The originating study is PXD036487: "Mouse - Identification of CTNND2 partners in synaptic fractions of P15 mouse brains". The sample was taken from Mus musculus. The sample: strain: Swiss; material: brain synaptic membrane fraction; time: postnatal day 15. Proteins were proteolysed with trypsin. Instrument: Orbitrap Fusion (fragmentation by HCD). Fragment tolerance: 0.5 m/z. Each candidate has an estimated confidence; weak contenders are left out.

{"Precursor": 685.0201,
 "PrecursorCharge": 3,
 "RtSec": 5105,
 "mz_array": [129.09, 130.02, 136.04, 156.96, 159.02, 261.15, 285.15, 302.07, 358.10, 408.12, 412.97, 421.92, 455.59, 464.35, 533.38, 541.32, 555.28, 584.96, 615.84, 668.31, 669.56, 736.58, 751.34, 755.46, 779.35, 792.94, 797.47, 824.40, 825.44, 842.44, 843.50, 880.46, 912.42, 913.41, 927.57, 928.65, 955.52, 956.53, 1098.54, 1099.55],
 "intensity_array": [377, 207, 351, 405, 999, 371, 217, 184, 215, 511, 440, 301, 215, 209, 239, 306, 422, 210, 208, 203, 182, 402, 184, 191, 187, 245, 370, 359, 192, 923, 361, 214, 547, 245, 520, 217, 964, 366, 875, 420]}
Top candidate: SGIIRNNSIWDELFFNK (prob. 0.99)
Modified residues: none | Chemical formula: C94H141N25O27 | Monoisotopic mass: 2052.0429 Da | Mass error: -2.1 ppm | Backbone bonds with an ion: 9 of 16 | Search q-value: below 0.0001 | Source protein: Long-chain-fatty-acid--CoA ligase 6 (Acsl6, Q91WC3) | Protein positions: 403-419 | Residues whose order the peaks leave open: S1-N7, N16-K17
Interpreted peaks:
m/z 261.15: y2
m/z 408.12: y3
m/z 555.28: y4
m/z 668.31: y5
m/z 797.47: y6
m/z 912.42: y7
m/z 1098.54: y8
m/z 755.46: b7
m/z 842.44: b8
m/z 421.92: b8^2
m/z 129.09: y1-H2O
m/z 779.35: y6-H2O
m/z 159.02: Imm-W
m/z 843.50: b8 iso1
m/z 913.41: y7 iso1
m/z 1099.55: y8 iso1